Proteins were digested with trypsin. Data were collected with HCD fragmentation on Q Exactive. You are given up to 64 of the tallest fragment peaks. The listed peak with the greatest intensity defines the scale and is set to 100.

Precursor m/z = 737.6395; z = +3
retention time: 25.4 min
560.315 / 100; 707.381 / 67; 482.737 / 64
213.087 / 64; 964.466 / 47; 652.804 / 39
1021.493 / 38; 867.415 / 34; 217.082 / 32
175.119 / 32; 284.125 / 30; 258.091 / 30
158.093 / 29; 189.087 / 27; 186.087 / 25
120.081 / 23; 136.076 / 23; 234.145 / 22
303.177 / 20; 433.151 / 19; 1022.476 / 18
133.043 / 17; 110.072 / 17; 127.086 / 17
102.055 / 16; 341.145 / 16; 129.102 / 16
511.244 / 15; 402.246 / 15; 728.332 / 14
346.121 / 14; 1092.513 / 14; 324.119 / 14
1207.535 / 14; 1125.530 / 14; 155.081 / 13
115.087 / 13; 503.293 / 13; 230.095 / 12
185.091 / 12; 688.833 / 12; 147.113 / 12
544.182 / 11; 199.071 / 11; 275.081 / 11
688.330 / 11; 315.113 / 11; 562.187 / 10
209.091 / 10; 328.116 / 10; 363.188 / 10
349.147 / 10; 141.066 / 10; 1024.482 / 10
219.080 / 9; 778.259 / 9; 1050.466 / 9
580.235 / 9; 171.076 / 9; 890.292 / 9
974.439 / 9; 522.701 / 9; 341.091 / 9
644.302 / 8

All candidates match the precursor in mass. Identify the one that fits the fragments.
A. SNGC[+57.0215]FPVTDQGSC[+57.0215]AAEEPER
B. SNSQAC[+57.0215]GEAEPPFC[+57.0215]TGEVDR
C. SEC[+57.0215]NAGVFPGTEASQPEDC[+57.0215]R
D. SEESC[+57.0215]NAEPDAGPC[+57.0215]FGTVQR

Candidate D, SEESC[+57.0215]NAEPDAGPC[+57.0215]FGTVQR.

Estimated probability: 99%
Fragment annotation: y1 175.119 | y2 303.177 | y3 402.246 | y4 503.293 | y5 560.315 | y6 707.381 | y7 867.415 | y8 964.466 | y8 2+ 482.737 | y9 1021.493 | y9 2+ 511.244 | y10 1092.513 | y11 1207.535 | y12 2+ 652.804 | b2 217.082 | b3 346.121 | b4 433.151 | b7 778.259 | y1-NH3 158.093 | y12-NH3 2+ 644.302 | b2-H2O 199.071 | b3-H2O 328.116 | b8-NH3 890.292 | a2 189.087 | internal GP-CO 127.086 | internal GP 155.081 | internal PD-CO 185.091 | internal NA 186.087 | internal PD 213.087 | internal PC[+57.0215]-CO 230.095 | internal PC[+57.0215] 258.091 | internal C[+57.0215]N 275.081 | internal PDA 284.125 | internal GPC[+57.0215] 315.113 | internal PDAG 341.145 | immonium E 102.055 | immonium F 120.081 | immonium C(cam) 133.043